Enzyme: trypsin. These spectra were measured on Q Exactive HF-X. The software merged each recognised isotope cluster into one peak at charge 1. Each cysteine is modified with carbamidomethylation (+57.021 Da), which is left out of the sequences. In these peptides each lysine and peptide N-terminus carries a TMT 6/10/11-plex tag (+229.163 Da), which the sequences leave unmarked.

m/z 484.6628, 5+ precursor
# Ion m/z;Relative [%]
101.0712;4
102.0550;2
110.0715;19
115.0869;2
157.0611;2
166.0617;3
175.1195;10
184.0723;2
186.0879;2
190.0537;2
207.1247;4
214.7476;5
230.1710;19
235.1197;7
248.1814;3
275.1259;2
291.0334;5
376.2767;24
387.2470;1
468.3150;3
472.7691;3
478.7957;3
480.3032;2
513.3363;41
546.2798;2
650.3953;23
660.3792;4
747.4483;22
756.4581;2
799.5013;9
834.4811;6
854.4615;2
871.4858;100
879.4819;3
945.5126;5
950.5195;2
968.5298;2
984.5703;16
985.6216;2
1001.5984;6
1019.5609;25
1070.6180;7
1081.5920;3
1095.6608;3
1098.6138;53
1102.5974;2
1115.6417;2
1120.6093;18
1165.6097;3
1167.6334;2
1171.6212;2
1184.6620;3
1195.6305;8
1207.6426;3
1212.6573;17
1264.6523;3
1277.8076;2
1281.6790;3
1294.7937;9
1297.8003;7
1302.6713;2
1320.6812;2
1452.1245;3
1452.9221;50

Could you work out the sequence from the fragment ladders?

The precursor, m/z 484.6628 with charge state 5+, has neutral mass 2418.278 Da.

The y series goes from the C-terminus, and its starting value is water plus a proton (19.018):
y1 376.2767: +357.2589 = K(+229.16)
y2 513.3363: +137.0596 = H
y3 650.3953: +137.0590 = H
y4 747.4483: +97.0530 = P
y5 834.4811: +87.0328 = S
y7 1019.5609: +185.0798 = a gap (could be A + N, or G + Q, in either order)
y8 1120.6093: +101.0484 = T
y9 1207.6426: +87.0333 = S
Remaining mass between the last y ion and MH+: 1211.64 = a gap of unknown composition

In the b series, reading runs from the N-terminus and begins at a proton (1.007):
b 756.4581: +755.4508 = a gap of unknown composition
b 871.4858: +115.0277 = D
b 984.5703: +113.0845 = L/I
b 1098.6138: +114.0435 = N
b 1212.6573: +114.0435 = N

Sequence with mass gaps: [755.4508]DLNNST[185.0798]SPHHK. I and L are not distinguished.

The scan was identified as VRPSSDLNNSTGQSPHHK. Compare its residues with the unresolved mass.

- (+229.16)-VRPSS: calculated 755.449, observed 755.4508
- GQ: calculated 185.080, observed 185.0798
The whole peptide comes to 2418.277 Da, against 2418.278 measured.

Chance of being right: 99%
Peak annotations:
| m/z | ion |
|---|---|
| 101.0712 | immonium Q |
| 110.0715 | immonium H |
| 186.0879 | internal GQ |
| 207.1247 | internal PH-CO |
| 230.1710 | cleaved tag |
| 235.1197 | internal PH |
| 275.1259 | internal HH |
| 376.2767 | y1 |
| 468.3150 | b2-NH3 |
| 472.7691 | y6-H2O^2+ |
| 513.3363 | y2 |
| 650.3953 | y3 |
| 747.4483 | y4 |
| 756.4581 | b5 |
| 834.4811 | y5 |
| 854.4615 | b6-NH3 |
| 871.4858 | b6 |
| 945.5126 | y6-NH3 |
| 984.5703 | b7 |
| 1019.5609 | y7 |
| 1070.6180 | a8 |
| 1081.5920 | b8-NH3 |
| 1098.6138 | b8 |
| 1102.5974 | y8-H2O |
| 1120.6093 | y8 |
| 1184.6620 | a9 |
| 1195.6305 | b9-NH3 |
| 1207.6426 | y9 |
| 1212.6573 | b9 |
| 1281.6790 | b10-H2O |